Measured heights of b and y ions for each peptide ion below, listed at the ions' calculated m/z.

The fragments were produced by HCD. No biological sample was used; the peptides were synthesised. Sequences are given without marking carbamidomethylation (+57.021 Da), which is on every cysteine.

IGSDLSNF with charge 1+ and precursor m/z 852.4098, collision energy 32
171.113, 16 b2
258.145, 8 b3
280.129, 18 y2
367.161, 10 y3
373.172, 100 b4
486.256, 17 b5
573.288, 10 b6
687.331, 9 b7

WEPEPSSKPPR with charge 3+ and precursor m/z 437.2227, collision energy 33
175.119, 15 y1
185.116, 3 y3^2+
272.172, 5 y2
292.679, 2 y5^2+
316.129, 10 b2
336.195, 9 y6^2+
369.224, 56 y3
384.722, 100 y7^2+
449.243, 4 y8^2+
497.319, 7 y4
497.769, 16 y9^2+
584.352, 16 y5
671.383, 15 y6
768.436, 64 y7
897.479, 4 y8

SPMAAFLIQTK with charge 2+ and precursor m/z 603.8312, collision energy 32
147.113, 16 y1
185.092, 58 b2
248.160, 24 y2
316.133, 30 b3
376.219, 37 y3
387.170, 41 b4
458.207, 21 b5
489.303, 39 y4
511.789, 2 y9^2+
560.315, 33 y10^2+
602.387, 32 y5
605.275, 8 b6
718.359, 10 b7
749.456, 65 y6
820.493, 88 y7
831.443, 5 b8
891.530, 100 y8
1022.570, 60 y9

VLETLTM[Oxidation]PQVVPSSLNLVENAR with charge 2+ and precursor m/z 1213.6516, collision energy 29
175.119, 4 y1
360.199, 8 y3
443.250, 3 b4
489.242, 9 y4
556.334, 4 b5
588.310, 7 y5
701.394, 3 y6
804.417, 8 b7
815.437, 8 y7
885.464, 11 y16^2+
928.521, 3 y8
1015.553, 3 y9
1102.585, 3 y10
1128.597, 3 b10
1199.638, 100 y11
1227.665, 4 b11
1298.706, 15 y12
1397.775, 3 y13
1525.833, 15 y14
1622.886, 18 y15

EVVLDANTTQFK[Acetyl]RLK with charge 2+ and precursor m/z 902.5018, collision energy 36
147.113, 5 y1
229.118, 100 b2
328.187, 45 b3
416.298, 11 y3
586.404, 9 y4
624.857, 6 y10^2+
627.335, 1 b6
682.370, 2 y11^2+
733.472, 18 y5
738.912, 4 y12^2+
861.531, 13 y6
962.578, 21 y7
1063.626, 19 y8
1177.669, 24 y9
1248.706, 32 y10
1363.733, 30 y11
1476.817, 19 y12
1575.885, 3 y13

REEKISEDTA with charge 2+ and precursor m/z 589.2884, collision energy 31
191.103, 23 y2
286.151, 3 b2
306.130, 7 y3
372.206, 2 b6^2+
415.194, 11 b3
435.172, 3 y4
436.727, 23 b7^2+
494.241, 100 b8^2+
543.289, 19 b4
544.765, 42 b9^2+
635.288, 3 y6
656.373, 37 b5
743.405, 9 b6
763.383, 2 y7
872.447, 20 b7
987.474, 21 b8

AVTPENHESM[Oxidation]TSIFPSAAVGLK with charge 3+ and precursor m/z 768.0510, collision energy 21
171.113, 15 b2
272.160, 17 b3
371.727, 23 y8^2+
445.261, 27 y9^2+
556.737, 4 b10^2+
607.261, 8 b11^2+
645.393, 4 y7
650.777, 21 b12^2+
707.319, 15 b13^2+
742.446, 100 y8
749.358, 4 b7
780.854, 21 b14^2+
829.380, 4 b15^2+
889.514, 65 y9
967.470, 4 y18^2+
1002.598, 17 y10
1015.996, 35 y19^2+
1066.520, 19 y20^2+
1089.630, 4 y11
1300.547, 4 b12
1413.631, 6 b13
1560.700, 4 b14

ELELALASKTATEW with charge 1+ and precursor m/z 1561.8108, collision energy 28
243.134, 8 b2
372.177, 19 b3
485.261, 8 b4
556.298, 99 b5
669.382, 82 b6
735.367, 65 y6
740.419, 85 b7
822.399, 83 y7
827.451, 43 b8
893.436, 51 y8
955.546, 27 b9
1006.520, 32 y9
1056.594, 100 b10
1077.557, 13 y10
1127.631, 76 b11
1190.642, 9 y11
1228.678, 46 b12
1357.721, 72 b13

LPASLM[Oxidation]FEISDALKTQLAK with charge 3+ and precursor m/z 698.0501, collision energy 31
147.113, 59 y1
211.144, 90 b2
218.150, 41 y2
282.181, 83 b3
331.234, 17 y3
344.721, 10 y6^2+
369.213, 31 b4
401.263, 10 y7^2+
436.782, 38 y8^2+
459.293, 10 y4
482.297, 7 b5
537.811, 34 y10^2+
560.340, 72 y5
594.353, 21 y11^2+
629.333, 24 b6
658.875, 10 y12^2+
688.435, 59 y6
732.409, 41 y13^2+
776.401, 28 b7
801.519, 41 y7
805.927, 52 y14^2+
817.429, 83 b15^2+
862.469, 31 y15^2+
881.458, 21 b16^2+
905.444, 55 b8
905.985, 76 y16^2+
938.000, 7 b17^2+
941.503, 93 y17^2+
987.583, 38 y9
990.030, 55 y18^2+
1074.615, 100 y10
1105.560, 7 b10
1187.699, 34 y11
1291.624, 7 b12
1316.742, 24 y12
1463.810, 10 y13

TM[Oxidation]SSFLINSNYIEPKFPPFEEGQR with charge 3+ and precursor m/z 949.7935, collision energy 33
175.119, 7 y1
249.090, 29 b2
336.122, 9 b3
360.199, 12 y3
423.154, 3 b4
480.233, 14 y8^2+
489.242, 10 y4
618.284, 3 y5
666.341, 5 y11^2+
765.353, 3 y6
862.405, 16 y7
868.936, 2 y14^2+
925.957, 3 y15^2+
959.458, 100 y8
969.473, 2 y16^2+
1026.495, 11 y17^2+
1083.037, 9 y18^2+
1106.526, 23 y9
1139.579, 4 y19^2+
1213.113, 3 y20^2+
1234.621, 6 y10
1331.674, 65 y11
1460.717, 18 y12
1573.801, 8 y13
1736.864, 3 y14

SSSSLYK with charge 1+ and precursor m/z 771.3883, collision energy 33
147.113, 20 y1
175.071, 13 b2
262.103, 6 b3
310.176, 100 y2
349.135, 22 b4
423.260, 17 y3
462.219, 19 b5
510.292, 17 y4
597.324, 16 y5
625.283, 3 b6
684.356, 5 y6

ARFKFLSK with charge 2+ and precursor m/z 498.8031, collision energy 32
147.113, 64 y1
228.146, 9 b2
234.145, 100 y2
311.700, 12 y5^2+
325.692, 15 b5^2+
347.229, 20 y3
382.234, 21 b6^2+
425.750, 9 b7^2+
494.297, 9 y4
503.309, 30 b4
622.392, 25 y5
650.377, 54 b5
763.461, 73 b6
769.461, 10 y6
850.493, 30 b7

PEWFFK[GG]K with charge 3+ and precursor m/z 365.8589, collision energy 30
147.113, 31 y1
227.103, 100 b2
389.251, 7 y2
413.182, 50 b3
536.319, 3 y3
560.250, 27 b4
683.388, 4 y4
707.319, 4 b5